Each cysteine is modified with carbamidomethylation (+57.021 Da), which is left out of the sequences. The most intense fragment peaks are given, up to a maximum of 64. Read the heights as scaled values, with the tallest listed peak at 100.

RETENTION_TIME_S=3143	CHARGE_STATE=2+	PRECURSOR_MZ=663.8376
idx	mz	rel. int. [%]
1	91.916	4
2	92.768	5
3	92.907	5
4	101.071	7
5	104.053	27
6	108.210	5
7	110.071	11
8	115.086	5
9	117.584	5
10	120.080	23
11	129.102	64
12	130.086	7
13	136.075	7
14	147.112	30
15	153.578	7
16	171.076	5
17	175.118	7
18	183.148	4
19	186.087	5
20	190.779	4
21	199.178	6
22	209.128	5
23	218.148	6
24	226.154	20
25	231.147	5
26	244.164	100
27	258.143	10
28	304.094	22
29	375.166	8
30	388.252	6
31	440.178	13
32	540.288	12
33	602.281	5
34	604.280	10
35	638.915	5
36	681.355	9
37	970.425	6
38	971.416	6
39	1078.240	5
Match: MGDVKEYFIPK, 0.90
Mods: none
Calculated mass: 1325.6690 Da
Precursor mass error: -6.3 ppm
Source protein: DNA-directed RNA polymerase subunit beta' (rpoC, A0A0K2G9J9)
Location: 1171-1181
Species: Nitrospira moscoviensis
Observed mass: 1325.661 Da
Fragment assignments: 244.164 [y2] | 129.102 [y1-18] | 147.112 [y1] | 104.053 [imm M] | 120.080 [imm F] | 304.094 [b3] | 226.154 [y2-18] | 440.178 [internal EYF] | 258.143 [internal KE] | 130.086 [y1-17] | 136.075 [imm Y] | 970.425 [b8]

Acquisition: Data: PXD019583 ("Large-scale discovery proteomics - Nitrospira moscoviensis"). The biological material was derived from Nitrospira moscoviensis. Conditions of this sample: run type: fraction series; strain: M-1; genome: NZ_CP011801.1; material: cells; medium: NOB mineral salts medium with nitrite; setting: membrane bioreactor, steady state; extract: soluble protein fraction, high pH reversed-phase fractionated; fraction: high pH fraction 5. The proteins were cleaved with trypsin. Recorded on Q Exactive.